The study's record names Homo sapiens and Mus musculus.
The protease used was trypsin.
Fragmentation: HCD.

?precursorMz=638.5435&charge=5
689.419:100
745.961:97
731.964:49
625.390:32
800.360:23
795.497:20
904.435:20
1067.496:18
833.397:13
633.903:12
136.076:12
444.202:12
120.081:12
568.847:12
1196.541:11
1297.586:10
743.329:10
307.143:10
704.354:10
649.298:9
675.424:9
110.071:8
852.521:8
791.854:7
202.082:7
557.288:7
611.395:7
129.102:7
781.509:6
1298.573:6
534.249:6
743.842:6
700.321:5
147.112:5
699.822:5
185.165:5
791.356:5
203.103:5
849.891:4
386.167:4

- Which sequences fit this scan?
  {"GSGIVTRRPLVLQLVNSTTEYAEFLHC(cam)K": "confident"}

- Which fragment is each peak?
  y(1) +K	147.112
y(2) +C(cam)	307.143
y(3) +H	444.202
y(4) +L	557.288
y(5) +F	704.354
y(6) +E	833.397
y(7) +A	904.435
y(8) +Y	1067.496
y(8)^2+	534.249
y(9) +E	1196.541
y(10) +T	1297.586
y(10)^2+	649.298
y(11)^2+ +T	699.822
y(13)^2+ +NS	800.360
y(14)^2+ +V	849.891
b(3) +GSG	202.082
b(11)^2+	568.847
b(12)^2+ +L	625.390
b(13)^2+ +Q	689.419
b(14)^2+ +L	745.961
b(15)^2+ +V	795.497
b(16)^2+ +N	852.521
y(1)-18	129.102
y(13)-18^2+	791.356
internal TT	203.103
immonium H	110.071
immonium F	120.081
immonium Y	136.076
y(11)^2+ isotope	700.321
y(13)-18^2+ isotope	791.854

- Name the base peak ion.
  m/z 689.419 corresponds to b(13)^2+, i.e. the first 13 residues (GSGIVTRRPLVLQ), charge 2+.

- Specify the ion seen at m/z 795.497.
  Identity of m/z 795.497: b(15)^2+ - the first 15 residues (GSGIVTRRPLVLQLV), charge 2+.